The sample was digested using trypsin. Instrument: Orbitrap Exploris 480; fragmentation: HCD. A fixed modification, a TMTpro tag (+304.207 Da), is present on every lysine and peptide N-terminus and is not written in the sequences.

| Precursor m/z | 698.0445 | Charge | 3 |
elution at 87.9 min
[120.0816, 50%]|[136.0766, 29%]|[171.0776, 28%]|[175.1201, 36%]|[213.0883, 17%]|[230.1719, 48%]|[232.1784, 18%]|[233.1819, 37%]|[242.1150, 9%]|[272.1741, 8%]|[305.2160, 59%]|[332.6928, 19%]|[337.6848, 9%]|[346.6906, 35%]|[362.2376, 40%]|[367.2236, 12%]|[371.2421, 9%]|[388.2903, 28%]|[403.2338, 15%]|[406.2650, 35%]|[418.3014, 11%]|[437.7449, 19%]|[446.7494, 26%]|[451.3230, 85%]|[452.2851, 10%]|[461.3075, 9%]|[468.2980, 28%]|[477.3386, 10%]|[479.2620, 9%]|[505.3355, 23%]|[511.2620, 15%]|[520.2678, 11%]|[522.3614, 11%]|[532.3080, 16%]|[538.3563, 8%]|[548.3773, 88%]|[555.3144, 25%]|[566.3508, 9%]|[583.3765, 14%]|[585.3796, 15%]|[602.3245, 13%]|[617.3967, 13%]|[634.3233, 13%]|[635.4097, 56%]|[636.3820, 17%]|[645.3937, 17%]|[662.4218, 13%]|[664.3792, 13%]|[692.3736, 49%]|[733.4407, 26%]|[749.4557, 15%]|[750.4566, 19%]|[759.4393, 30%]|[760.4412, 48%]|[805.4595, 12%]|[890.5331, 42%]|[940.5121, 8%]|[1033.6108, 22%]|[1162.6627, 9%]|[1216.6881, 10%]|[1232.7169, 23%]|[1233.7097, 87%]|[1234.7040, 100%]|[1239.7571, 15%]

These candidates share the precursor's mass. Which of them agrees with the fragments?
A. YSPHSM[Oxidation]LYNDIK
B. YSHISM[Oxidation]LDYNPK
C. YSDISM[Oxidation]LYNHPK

The peptide is YSHISM[Oxidation]LDYNPK (B). The number of matched b and y ions is 2 for A, 12 for B and 3 for C.

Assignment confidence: 99%
Annotated peaks: 548.3773 y2; 451.3230 y1; 305.2160 whole tag; 692.3736 b3; 346.6906 b3++; 136.0766 Y immonium; 446.7494 b5++; 555.3144 b2; 437.7449 b5-H2O++; 645.3937 y3-NH3; 511.2620 b6-H2O++; 403.2338 b4++; 662.4218 y3; 664.3792 a3; 634.3233 b8++; 805.4595 b4; 520.2678 b6++; 337.6848 b3-H2O++; 940.5121 y5